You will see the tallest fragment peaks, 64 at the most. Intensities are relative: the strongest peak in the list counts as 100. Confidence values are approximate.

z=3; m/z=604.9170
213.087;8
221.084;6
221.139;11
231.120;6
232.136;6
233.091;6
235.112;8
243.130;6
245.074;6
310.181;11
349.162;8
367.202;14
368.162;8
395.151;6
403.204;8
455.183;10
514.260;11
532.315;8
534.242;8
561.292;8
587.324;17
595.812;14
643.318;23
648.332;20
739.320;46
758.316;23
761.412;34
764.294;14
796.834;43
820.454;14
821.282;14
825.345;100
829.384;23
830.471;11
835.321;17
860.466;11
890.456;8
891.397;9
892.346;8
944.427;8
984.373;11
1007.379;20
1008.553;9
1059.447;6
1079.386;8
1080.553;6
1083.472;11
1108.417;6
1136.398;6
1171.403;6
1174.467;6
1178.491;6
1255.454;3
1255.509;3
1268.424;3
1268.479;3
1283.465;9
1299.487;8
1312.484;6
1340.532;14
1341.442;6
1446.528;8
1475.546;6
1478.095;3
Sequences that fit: {"YGDFRDDDADEFGYK": 0.99}
Elemental formula: C80H105N19O30; Calculated mass: 1811.7275 Da; Matched intensity: 40%; Observed mass: 1811.729 Da
Labelled peaks:
mz,ion
310.181,y2
367.202,y3
368.162,int FGY
514.260,y4
643.318,y5
739.320,y12 2+
796.834,y13 2+
825.345,y14 2+
829.384,y7
984.373,b8
1059.447,y9
1174.467,y10
1299.487,b11
1446.528,b12

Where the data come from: The sample comes from Oncorhynchus mykiss. Experimental condition: material: posterior intestinal mucosa; treatment: Yersinia ruckeri biotype 1 (CSF007-82) bath exposure; time: 3 days post exposure; extract: FASP tryptic digest. Protein cleavage by trypsin. These spectra were measured on TripleTOF 5600.